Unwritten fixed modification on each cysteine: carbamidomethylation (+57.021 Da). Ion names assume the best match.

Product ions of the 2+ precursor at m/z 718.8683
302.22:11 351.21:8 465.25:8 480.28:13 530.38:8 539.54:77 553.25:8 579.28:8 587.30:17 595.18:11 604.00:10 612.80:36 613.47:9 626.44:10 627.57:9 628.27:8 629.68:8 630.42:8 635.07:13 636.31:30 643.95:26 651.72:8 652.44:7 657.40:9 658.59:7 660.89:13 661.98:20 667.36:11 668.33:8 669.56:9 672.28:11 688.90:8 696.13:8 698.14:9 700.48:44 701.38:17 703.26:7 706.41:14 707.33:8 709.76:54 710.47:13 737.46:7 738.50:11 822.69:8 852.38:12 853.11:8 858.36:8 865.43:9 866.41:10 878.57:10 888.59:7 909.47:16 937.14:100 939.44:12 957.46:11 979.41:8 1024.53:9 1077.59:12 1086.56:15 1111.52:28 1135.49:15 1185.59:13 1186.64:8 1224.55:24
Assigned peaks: 351.21 y3 | 480.28 y4 | 579.28 y5 | 612.80 y12++ | 669.56 y13++ | 700.48 b7 | 701.38 b7 M+1 | 709.76 precursor-H2O++ | 737.46 y7 | 852.38 y8 | 858.36 b9 | 909.47 y9 | 939.44 b10-H2O | 957.46 b10 | 1024.53 y10 | 1086.56 b11 | 1111.52 y11 | 1224.55 y12
Hits:
* VILSDGDGTVEKGF [99%]
Modified residues: none | Chemical formula: C63H101N15O23 | Theoretical neutral mass: 1435.7195 Da | Bonds covered: 10 of 13 | Residues whose order the peaks leave open: G8-T9, K12-F14

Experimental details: The sample was obtained from Homo sapiens. Recorded for this sample: method: Orbitrap Fusion Lumos, chymotrypsin digest, CID. Cleaved with chymotrypsin. Tandem mass spectra were obtained by CID. Fragment m/z values are accurate only to about 0.5.